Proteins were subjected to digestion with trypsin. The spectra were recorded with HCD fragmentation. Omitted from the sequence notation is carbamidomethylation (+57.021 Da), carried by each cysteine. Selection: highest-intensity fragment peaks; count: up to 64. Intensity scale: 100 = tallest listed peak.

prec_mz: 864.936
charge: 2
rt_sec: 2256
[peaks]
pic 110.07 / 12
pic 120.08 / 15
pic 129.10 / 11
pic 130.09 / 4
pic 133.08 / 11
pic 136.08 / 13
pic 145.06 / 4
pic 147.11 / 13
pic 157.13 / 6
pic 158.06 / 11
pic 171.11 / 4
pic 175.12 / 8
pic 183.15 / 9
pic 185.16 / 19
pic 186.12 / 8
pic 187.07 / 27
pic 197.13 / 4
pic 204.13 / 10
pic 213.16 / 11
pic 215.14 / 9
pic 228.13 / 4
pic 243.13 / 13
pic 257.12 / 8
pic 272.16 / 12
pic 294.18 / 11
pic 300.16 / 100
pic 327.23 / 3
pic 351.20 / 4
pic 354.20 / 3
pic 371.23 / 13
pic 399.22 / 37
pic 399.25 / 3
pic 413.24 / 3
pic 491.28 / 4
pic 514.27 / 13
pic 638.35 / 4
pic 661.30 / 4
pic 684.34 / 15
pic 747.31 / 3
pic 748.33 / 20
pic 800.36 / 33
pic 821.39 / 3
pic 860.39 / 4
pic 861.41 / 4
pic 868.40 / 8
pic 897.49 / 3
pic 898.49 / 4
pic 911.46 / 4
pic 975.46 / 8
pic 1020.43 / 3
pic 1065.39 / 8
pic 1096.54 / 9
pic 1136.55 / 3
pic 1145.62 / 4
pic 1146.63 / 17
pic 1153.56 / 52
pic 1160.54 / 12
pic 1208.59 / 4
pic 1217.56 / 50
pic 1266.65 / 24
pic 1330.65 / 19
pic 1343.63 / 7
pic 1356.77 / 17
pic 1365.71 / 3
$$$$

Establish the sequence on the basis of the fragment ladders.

The precursor ion (m/z 864.936, charge 2+) has a neutral mass of 1727.857 Da.

y series, C-terminal end first, starting from the mass of water plus a proton (19.018):
y1 147.11: +128.09 = K
y2 294.18: +147.07 = F
y4 514.27: +220.09 = a gap, perhaps G + Y
y5 661.30: +147.03 = M(+15.99)
y6 748.33: +87.03 = S
y7 861.41: +113.08 = L/I
y8 975.46: +114.05 = N
y10 1160.54: +185.08 = a gap, perhaps A + N, or G + Q
y11 1217.56: +57.02 = G
y12 1330.65: +113.09 = L/I
Gap from the last y ion to MH+: 398.21 = a gap, left open

Take a proton (1.007) as the start and read the b series from the N-terminus:
b ion 187.07: +186.06 = a gap, perhaps W, or A + D, or E + G
b ion 300.16: +113.09 = L/I
b ion 399.22: +99.06 = V

From these steps alone: [186.06 Da]LVLG[185.08 Da]NLSM(ox)[220.09 Da]FK. Leu and Ile weigh the same, so both are written L.

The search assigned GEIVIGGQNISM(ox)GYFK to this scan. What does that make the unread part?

GE weighs 186.064, for the gap of 186.06.
GQ weighs 185.080, for the gap of 185.08.
GY weighs 220.085, for the gap of 220.09.
Its calculated mass is 1727.855 Da, and the precursor gives 1727.857.

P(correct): 99%
Marked peaks:
120.08,immonium F
129.10,y1-H2O
130.09,y1-NH3
136.08,immonium Y
147.11,y1
171.11,internal IG
185.16,internal IV-CO
187.07,b2
213.16,internal IV
215.14,internal EI-CO
228.13,internal NI
243.13,internal EI
272.16,a3
294.18,y2
300.16,b3
371.23,a4
399.22,b4
514.27,y4
661.30,y5
684.34,y6-CH4SO
748.33,y6
861.41,y7
911.46,y8-CH4SO
975.46,y8
1096.54,y10-CH4SO
1153.56,y11-CH4SO
1160.54,y10
1217.56,y11
1266.65,y12-CH4SO
1330.65,y12
1365.71,y13-CH4SO